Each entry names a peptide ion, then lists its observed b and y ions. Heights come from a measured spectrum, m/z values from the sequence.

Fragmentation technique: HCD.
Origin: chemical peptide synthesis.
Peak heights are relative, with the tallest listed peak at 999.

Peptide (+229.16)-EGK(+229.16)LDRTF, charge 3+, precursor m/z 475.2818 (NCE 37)
166.086 / 200 = y1+
267.134 / 100 = y2+
359.213 / 100 = b1+
387.250 / 310 = b3++
416.234 / 20 = b2+
423.235 / 410 = y3+
443.792 / 210 = b4++
501.305 / 999 = b5++
504.806 / 30 = y6++
533.316 / 210 = y7++
651.346 / 50 = y5+

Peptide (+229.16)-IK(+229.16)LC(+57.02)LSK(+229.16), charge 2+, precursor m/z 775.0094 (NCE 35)
343.254 / 529 = b1+
376.276 / 919 = y1+
463.308 / 699 = y2+
487.317 / 120 = b4++
543.859 / 110 = b5++
576.392 / 250 = y3+
587.375 / 50 = b6++
603.886 / 619 = y6++
700.512 / 999 = b2+
736.422 / 699 = y4+
813.596 / 519 = b3+
849.507 / 899 = y5+
973.627 / 340 = b4+
1086.711 / 470 = b5+
1173.743 / 390 = b6+
1206.764 / 869 = y6+

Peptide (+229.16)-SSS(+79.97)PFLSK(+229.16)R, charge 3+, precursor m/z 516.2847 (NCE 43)
175.119 / 969 = y1+
266.692 / 50 = y2++
310.208 / 200 = y3++
317.202 / 430 = b1+
366.750 / 220 = y4++
404.234 / 220 = b2+
440.284 / 70 = y5++
488.811 / 999 = y6++
732.493 / 90 = y4+
879.561 / 60 = y5+
976.614 / 40 = y6+

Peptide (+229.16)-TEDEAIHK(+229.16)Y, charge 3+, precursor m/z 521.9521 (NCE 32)
182.081 / 200 = y1+
331.218 / 10 = b1+
338.703 / 519 = y3++
395.245 / 70 = y4++
430.763 / 50 = y5++
460.260 / 40 = b2+
495.285 / 70 = y6++
513.259 / 200 = b7++
539.339 / 699 = y2+
575.287 / 320 = b3+
617.319 / 20 = y8++
676.398 / 619 = y3+
704.330 / 609 = b4+
775.367 / 999 = b5+
789.482 / 70 = y4+
888.451 / 679 = b6+

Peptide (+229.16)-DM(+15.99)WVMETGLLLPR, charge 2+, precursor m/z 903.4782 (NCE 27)
175.119 / 180 = y1+
272.172 / 829 = y2+
345.197 / 999 = b1+
385.256 / 330 = y3+
492.233 / 350 = b2+
498.340 / 140 = y4+
611.424 / 60 = y5+
668.445 / 270 = y6+
678.312 / 310 = b3+
769.493 / 949 = y7+
777.380 / 490 = b4+
898.536 / 290 = y8+
908.421 / 190 = b5+
1029.576 / 749 = y9+
1037.463 / 549 = b6+
1128.645 / 420 = y10+
1138.511 / 80 = b7+
1195.532 / 190 = b8+
1308.617 / 220 = b9+
1314.724 / 340 = y11+
1421.701 / 280 = b10+
1461.759 / 350 = y12+
1534.785 / 370 = b11+

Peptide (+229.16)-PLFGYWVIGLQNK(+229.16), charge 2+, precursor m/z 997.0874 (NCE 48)
327.223 / 160 = b1+
376.276 / 320 = y1+
440.307 / 999 = b2+
490.319 / 260 = y2+
587.375 / 480 = b3+
618.377 / 160 = y3+
644.397 / 679 = b4+
731.461 / 60 = y4+
788.483 / 120 = y5+
807.460 / 629 = b5+
901.567 / 70 = y6+
993.540 / 220 = b6+
1092.608 / 100 = b7+

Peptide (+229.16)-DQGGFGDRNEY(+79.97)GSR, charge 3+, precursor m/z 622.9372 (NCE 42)
175.119 / 739 = y1+
262.151 / 110 = y2+
319.172 / 280 = y3+
345.197 / 689 = b1+
473.256 / 260 = b2+
481.198 / 340 = y7++
530.277 / 230 = b3+
531.762 / 190 = b8++
538.711 / 30 = y8++
562.202 / 370 = y4+
567.222 / 80 = y9++
587.299 / 999 = b4+
588.783 / 140 = b9++
640.756 / 50 = y10++
653.305 / 390 = b10++
669.267 / 50 = y11++
691.245 / 140 = y5+
697.778 / 60 = y12++
734.367 / 230 = b5+
761.807 / 90 = y13++
774.820 / 100 = b11++
791.389 / 130 = b6+
803.330 / 40 = b12++
805.288 / 310 = y6+
846.846 / 100 = b13++
906.415 / 330 = b7+
961.389 / 30 = y7+
1133.437 / 30 = y9+

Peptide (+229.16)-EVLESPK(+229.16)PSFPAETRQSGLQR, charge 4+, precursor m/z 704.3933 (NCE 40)
175.119 / 699 = y1+
303.178 / 60 = y2+
359.213 / 609 = b1+
416.262 / 30 = y3+
422.741 / 40 = y7++
458.281 / 559 = b2+
473.265 / 879 = y8++
537.786 / 10 = y9++
560.315 / 200 = y5+
571.365 / 430 = b3+
621.379 / 679 = b7++
644.360 / 40 = y15+++
669.905 / 10 = b8++
676.711 / 130 = y16+++
688.374 / 290 = y6+
695.365 / 60 = y12++
700.408 / 729 = b4+
709.733 / 20 = b15+++
713.421 / 210 = b9++
738.881 / 50 = y13++
748.736 / 30 = y18+++
781.430 / 20 = b17+++
786.956 / 190 = b10++
787.440 / 999 = b5+
800.437 / 60 = b18+++
819.453 / 60 = y20+++
835.482 / 20 = b11++
838.132 / 40 = b19+++
844.475 / 60 = y7+
871.000 / 60 = b12++
880.818 / 120 = b20+++
935.522 / 120 = b13++
945.522 / 50 = y8+
966.037 / 20 = y15++
986.046 / 30 = b14++
1014.563 / 80 = y16++
1058.079 / 50 = y17++
1122.600 / 50 = y18++
1171.641 / 50 = b17++
1179.142 / 40 = y19++
1241.751 / 40 = b7+
1242.655 / 130 = y11+
1573.808 / 20 = y14+

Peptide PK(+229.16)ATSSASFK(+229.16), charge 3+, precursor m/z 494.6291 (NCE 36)
228.163 / 260 = b2++
262.176 / 40 = y2++
263.681 / 340 = b3++
314.205 / 100 = b4++
357.721 / 60 = b5++
376.276 / 799 = y1+
401.237 / 30 = b6++
428.242 / 30 = y6++
455.318 / 330 = b2+
523.344 / 609 = y2+
526.355 / 250 = b3+
610.376 / 999 = y3+
627.403 / 110 = b4+
681.413 / 420 = y4+
692.914 / 60 = y9++
714.435 / 50 = b5+
768.445 / 340 = y5+
801.467 / 50 = b6+
855.477 / 340 = y6+
872.504 / 20 = b7+
956.525 / 50 = y7+
959.536 / 10 = b8+
1027.562 / 20 = y8+

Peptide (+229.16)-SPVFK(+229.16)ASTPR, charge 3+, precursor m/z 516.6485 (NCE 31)
175.119 / 250 = y1+
272.172 / 100 = y2+
317.202 / 400 = b1+
414.255 / 20 = b2+
444.777 / 20 = y6++
460.251 / 30 = y4+
509.328 / 200 = b5++
513.323 / 100 = b3+
518.311 / 50 = y7++
531.289 / 60 = y5+
544.847 / 180 = b6++
567.845 / 20 = y8++
588.363 / 240 = b7++
616.372 / 999 = y9++
638.887 / 709 = b8++
660.392 / 260 = b4+
687.413 / 110 = b9++

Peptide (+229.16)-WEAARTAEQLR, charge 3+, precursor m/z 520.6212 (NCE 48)
175.119 / 999 = y1+
288.203 / 130 = y2+
416.262 / 490 = y3+
422.237 / 100 = b5++
472.761 / 90 = b6++
508.286 / 180 = y9++
545.304 / 769 = y4+
572.807 / 220 = y10++
616.341 / 519 = y5+
636.830 / 40 = b9++
687.366 / 120 = b4+
717.389 / 210 = y6+

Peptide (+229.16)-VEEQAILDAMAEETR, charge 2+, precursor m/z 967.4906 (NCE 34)
175.119 / 280 = y1+
276.167 / 639 = y2+
329.239 / 500 = b1+
405.209 / 220 = y3+
458.281 / 470 = b2+
534.252 / 60 = y4+
587.324 / 380 = b3+
605.289 / 90 = y5+
715.382 / 380 = b4+
736.329 / 60 = y6+
786.419 / 549 = b5+
807.367 / 999 = y7+
899.504 / 370 = b6+
922.393 / 140 = y8+
1012.588 / 130 = b7+
1035.478 / 160 = y9+
1127.615 / 320 = b8+
1148.562 / 100 = y10+
1198.652 / 90 = b9+
1219.599 / 120 = y11+
1329.692 / 40 = b10+
1347.657 / 70 = y12+
1400.729 / 20 = b11+
1476.700 / 50 = y13+
1529.772 / 20 = b12+
1605.742 / 60 = y14+
1658.814 / 20 = b13+

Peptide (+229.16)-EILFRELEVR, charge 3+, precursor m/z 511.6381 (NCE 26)
175.119 / 50 = y1+
274.187 / 400 = y2+
359.213 / 20 = b1+
403.230 / 10 = y3+
444.779 / 40 = b5++
472.297 / 30 = b2+
509.300 / 30 = b6++
516.314 / 30 = y4+
565.842 / 30 = b7++
585.381 / 50 = b3+
587.851 / 40 = y9++
630.363 / 999 = b8++
645.357 / 40 = y5+
679.898 / 110 = b9++